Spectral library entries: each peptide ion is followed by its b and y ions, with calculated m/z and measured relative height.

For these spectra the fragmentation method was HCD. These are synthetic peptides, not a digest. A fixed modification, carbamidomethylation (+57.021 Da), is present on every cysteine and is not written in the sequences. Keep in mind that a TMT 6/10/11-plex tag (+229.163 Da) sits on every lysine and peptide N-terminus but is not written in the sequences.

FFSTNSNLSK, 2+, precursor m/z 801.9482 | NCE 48
> 376.276, 33 (y1)
> 377.239, 100 (b1)
> 463.308, 31 (y2)
> 524.307, 37 (b2)
> 576.392, 10 (y3)
> 611.339, 23 (b3)
> 690.435, 4 (y4)
> 712.387, 8 (b4)
> 777.467, 3 (y5)
> 826.430, 11 (b5)
> 891.510, 2 (y6)
> 913.462, 5 (b6)
> 1027.505, 5 (b7)
> 1079.589, 2 (y8)

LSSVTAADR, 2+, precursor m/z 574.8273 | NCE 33
> 175.119, 100 (y1)
> 290.146, 2 (y2)
> 343.254, 25 (b1)
> 361.183, 2 (y3)
> 430.286, 8 (b2)
> 432.220, 3 (y4)
> 517.318, 10 (b3)
> 533.268, 5 (y5)
> 616.387, 15 (b4)
> 632.336, 3 (y6)
> 717.434, 12 (b5)
> 719.368, 5 (y7)
> 788.472, 10 (b6)
> 806.400, 21 (y8)
> 859.509, 7 (b7)
> 974.536, 30 (b8)

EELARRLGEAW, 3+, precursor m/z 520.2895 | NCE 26
> 205.097, 83 (y1)
> 276.134, 33 (y2)
> 359.213, 17 (b1)
> 488.255, 67 (b2)
> 492.793, 17 (b6++)
> 536.307, 100 (y9++)
> 600.828, 17 (y10++)
> 601.339, 50 (b3)

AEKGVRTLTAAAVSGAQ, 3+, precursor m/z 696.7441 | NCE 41
> 147.076, 9 (y1)
> 218.114, 2 (y2)
> 301.207, 7 (b1)
> 422.768, 1 (b4++)
> 430.250, 4 (b2)
> 472.302, 5 (b5++)
> 550.353, 4 (b6++)
> 600.877, 2 (b7++)
> 657.419, 3 (b8++)
> 707.943, 13 (b9++)
> 743.461, 42 (b10++)
> 778.980, 100 (b11++)
> 787.508, 3 (b3)
> 814.498, 83 (b12++)
> 864.033, 11 (b13++)
> 907.549, 7 (b14++)
> 936.059, 9 (b15++)
> 1627.990, 1 (b12)

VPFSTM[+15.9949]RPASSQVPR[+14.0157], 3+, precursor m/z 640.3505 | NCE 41
> 189.135, 28 (y1)
> 286.187, 17 (y2)
> 329.239, 100 (b1)
> 385.256, 5 (y3)
> 426.291, 3 (b2)
> 428.238, 6 (y8++)
> 506.288, 9 (y9++)
> 513.314, 4 (y4)
> 573.360, 13 (b3)
> 600.346, 10 (y5)
> 660.392, 11 (b4)
> 687.378, 14 (y6)
> 703.869, 2 (b11++)
> 758.416, 10 (y7)
> 761.440, 8 (b5)
> 795.906, 2 (y14++)
> 855.468, 57 (y8)

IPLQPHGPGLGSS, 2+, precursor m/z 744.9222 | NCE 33
> 343.254, 21 (b1)
> 458.284, 100 (b6++)
> 486.795, 5 (b7++)
> 517.262, 8 (y6)
> 553.391, 3 (b3)
> 563.832, 9 (b9++)
> 574.283, 10 (y7)
> 620.374, 5 (b10++)
> 648.885, 4 (b11++)
> 681.450, 15 (b4)
> 692.401, 3 (b12++)
> 711.342, 2 (y8)
> 808.395, 7 (y9)
> 915.561, 7 (b6)
> 972.583, 2 (b7)
> 1146.590, 6 (y12)

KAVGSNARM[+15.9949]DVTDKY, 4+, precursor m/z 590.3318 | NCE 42
> 182.081, 19 (y1)
> 294.218, 25 (b1++)
> 329.736, 32 (b2++)
> 379.270, 26 (b3++)
> 407.781, 14 (b4++)
> 414.928, 25 (b8+++)
> 451.297, 24 (b5++)
> 502.282, 9 (b10+++)
> 508.319, 75 (b6++)
> 539.339, 100 (y2)
> 543.837, 55 (b7++)
> 587.428, 10 (b1)
> 621.888, 3 (b8++)
> 654.366, 39 (y3)
> 755.414, 43 (y4)
> 854.482, 39 (y5)
> 969.509, 13 (y6)

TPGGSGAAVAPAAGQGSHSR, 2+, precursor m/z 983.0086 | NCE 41
> 175.119, 20 (y1)
> 262.151, 10 (y2)
> 331.218, 100 (b1)
> 399.210, 20 (y3)
> 485.292, 7 (b3)
> 486.242, 5 (y4)
> 542.314, 6 (b4)
> 543.263, 10 (y5)
> 569.292, 12 (y12++)
> 629.346, 6 (b5)
> 640.329, 5 (y14++)
> 671.322, 5 (y6)
> 686.367, 9 (b6)
> 728.343, 10 (y7)
> 757.404, 18 (b7)
> 799.381, 9 (y8)
> 828.441, 30 (b8)
> 870.418, 4 (y9)
> 927.510, 16 (b9)
> 967.470, 48 (y10)
> 998.547, 13 (b10)
> 1038.508, 28 (y11)
> 1137.576, 13 (y12)
> 1208.613, 9 (y13)
> 1279.650, 3 (y14)
> 1336.672, 5 (y15)
> 1634.799, 10 (y19)